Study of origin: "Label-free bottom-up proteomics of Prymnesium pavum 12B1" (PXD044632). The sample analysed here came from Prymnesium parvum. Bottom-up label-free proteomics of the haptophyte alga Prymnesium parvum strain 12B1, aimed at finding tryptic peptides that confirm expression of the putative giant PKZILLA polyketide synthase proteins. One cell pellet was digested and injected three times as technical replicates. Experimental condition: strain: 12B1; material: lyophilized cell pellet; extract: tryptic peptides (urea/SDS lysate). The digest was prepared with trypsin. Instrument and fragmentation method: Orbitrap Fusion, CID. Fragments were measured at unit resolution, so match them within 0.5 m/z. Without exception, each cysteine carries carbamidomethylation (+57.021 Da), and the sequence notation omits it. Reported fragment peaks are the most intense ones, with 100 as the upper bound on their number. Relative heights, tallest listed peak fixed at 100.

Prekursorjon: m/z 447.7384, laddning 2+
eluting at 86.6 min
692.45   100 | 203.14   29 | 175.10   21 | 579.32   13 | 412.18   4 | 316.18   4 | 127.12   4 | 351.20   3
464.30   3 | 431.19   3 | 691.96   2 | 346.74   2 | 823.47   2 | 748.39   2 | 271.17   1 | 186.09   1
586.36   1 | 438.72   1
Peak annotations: a2 175.10 | b2 203.14 | b3 316.18 | y3 351.20 | y7++ 412.18 | b4 431.19 | y4 464.30 | y5 579.32 | y6 692.45 | b7 748.39 | y7 823.47
Sequence: AMLDLGFK
Est. probability: 99%
Also possible: none
Error: -6.5 ppm
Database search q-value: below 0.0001
Protein's organism: Prymnesium parvum